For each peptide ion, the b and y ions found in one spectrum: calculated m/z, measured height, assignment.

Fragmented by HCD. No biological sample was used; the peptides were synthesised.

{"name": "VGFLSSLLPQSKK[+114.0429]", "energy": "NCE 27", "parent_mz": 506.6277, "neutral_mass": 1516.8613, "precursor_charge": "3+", "peak_list": [[1101.6262,10,"y9"],[1014.5942,10,"y8"],[817.4818,20,"b8"],[814.4781,60,"y6"],[709.9037,40,"y12^2"],[704.3978,130,"b7"],[701.3940,999,"y5"],[681.3930,20,"y11^2"],[607.8588,20,"y10^2"],[604.3413,60,"y4"],[591.3137,50,"b6"],[551.3168,30,"y9^2"],[504.2816,10,"b5"],[476.2827,110,"y3"],[417.2496,30,"b4"],[407.7427,60,"y6^2"],[389.2507,50,"y2"],[351.2007,759,"y5^2"],[304.1656,80,"b3"],[261.1557,40,"y1"],[157.0972,30,"b2"]]}

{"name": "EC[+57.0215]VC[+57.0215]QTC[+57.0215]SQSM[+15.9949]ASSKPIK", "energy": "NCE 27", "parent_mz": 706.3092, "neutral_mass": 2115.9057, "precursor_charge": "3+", "peak_list": [[964.5132,30,"y9"],[929.3654,30,"b16^2"],[914.4235,380,"y16^2"],[877.4811,30,"y8"],[864.8893,999,"y15^2"],[784.8740,340,"y14^2"],[720.8447,450,"y13^2"],[670.3209,150,"y12^2"],[659.4086,40,"y6"],[590.3055,70,"y11^2"],[482.7602,30,"y9^2"],[439.2442,30,"y8^2"],[389.1489,40,"b3"],[357.2496,80,"y3"],[290.0805,210,"b2"],[147.1128,50,"y1"]]}

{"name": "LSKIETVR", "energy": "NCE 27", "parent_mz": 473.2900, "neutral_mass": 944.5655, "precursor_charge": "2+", "peak_list": [[832.4887,230,"y7"],[771.4611,10,"b7"],[745.4567,330,"y6"],[617.3617,999,"y5"],[571.3450,50,"b5"],[504.2776,609,"y4"],[442.3024,180,"b4"],[416.7480,869,"y7^2"],[375.2350,110,"y3"],[373.2320,989,"y6^2"],[329.2183,130,"b3"],[274.1874,20,"y2"],[201.1234,120,"b2"],[175.1190,80,"y1"]]}

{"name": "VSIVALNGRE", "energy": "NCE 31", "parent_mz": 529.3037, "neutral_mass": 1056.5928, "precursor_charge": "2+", "peak_list": [[958.5316,160,"y9"],[871.4996,190,"y8"],[758.4155,679,"y7"],[659.3471,999,"y6"],[588.3100,390,"y5"],[475.2259,220,"y4"],[470.2973,30,"b5"],[436.2534,50,"y8^2"],[399.2602,60,"b4"],[379.7114,40,"y7^2"],[361.1830,80,"y3"],[300.1918,180,"b3"],[187.1077,170,"b2"],[148.0604,90,"y1"]]}

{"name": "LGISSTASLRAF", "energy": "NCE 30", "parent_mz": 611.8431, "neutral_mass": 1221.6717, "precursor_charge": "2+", "peak_list": [[1109.5950,170,"y11"],[1052.5735,60,"y10"],[986.5629,10,"b10"],[939.4894,999,"y9"],[852.4574,519,"y8"],[765.4254,350,"y7"],[664.3777,350,"y6"],[593.3406,270,"y5"],[529.3036,20,"b11^2"],[526.7904,20,"y10^2"],[506.3085,70,"y4"],[493.7851,20,"b10^2"],[470.2484,10,"y9^2"],[458.2609,10,"b5"],[426.7323,10,"y8^2"],[393.2245,80,"y3"],[371.2289,100,"b4"],[284.1969,130,"b3"],[237.1234,40,"y2"],[171.1128,150,"b2"],[166.0863,100,"y1"]]}

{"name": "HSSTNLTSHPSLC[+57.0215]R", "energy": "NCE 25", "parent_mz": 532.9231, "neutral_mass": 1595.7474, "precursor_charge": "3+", "peak_list": [[957.4571,41,"y8"],[856.4094,102,"y7"],[828.3846,163,"b8"],[769.3774,102,"y6"],[741.3526,41,"b7"],[730.3516,632,"y13^2"],[686.8355,347,"y12^2"],[643.3195,41,"y11^2"],[632.3185,999,"y5"],[535.2657,41,"y4"],[483.2254,306,"b9^2"],[428.7083,61,"y7^2"],[385.1923,122,"y6^2"],[316.6629,143,"y5^2"],[225.0982,163,"b2"],[175.1190,41,"y1"]]}

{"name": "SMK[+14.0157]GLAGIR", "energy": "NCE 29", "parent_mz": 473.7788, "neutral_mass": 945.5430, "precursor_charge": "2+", "peak_list": [[772.4386,130,"b8"],[728.4777,450,"y7"],[659.3545,150,"b7"],[602.3331,70,"b6"],[586.3671,999,"y6"],[531.2960,90,"b5"],[529.3456,100,"y5"],[430.2628,260,"y8^2"],[418.2119,70,"b4"],[416.2616,160,"y4"],[364.7425,849,"y7^2"],[361.1904,10,"b3"],[345.2245,70,"y3"],[219.0798,40,"b2"],[175.1190,250,"y1"]]}

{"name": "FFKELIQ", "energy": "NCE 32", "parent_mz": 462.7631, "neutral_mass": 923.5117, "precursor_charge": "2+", "peak_list": [[778.4498,100,"b6"],[777.4505,80,"y6"],[665.3657,280,"b5"],[630.3821,190,"y5"],[552.2817,180,"b4"],[423.2391,60,"b3"],[295.1441,40,"b2"],[260.1605,110,"y2"],[147.0764,999,"y1"]]}

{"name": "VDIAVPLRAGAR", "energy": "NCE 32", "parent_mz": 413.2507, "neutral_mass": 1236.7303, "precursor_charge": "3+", "peak_list": [[910.5581,10,"y9"],[740.4526,100,"y7"],[569.8382,869,"y11^2"],[512.3247,999,"y10^2"],[455.7827,849,"y9^2"],[420.2641,270,"y8^2"],[399.2238,10,"b4"],[374.2146,40,"y4"],[370.7299,360,"y7^2"],[328.1867,20,"b3"],[215.1026,160,"b2"],[175.1190,110,"y1"]]}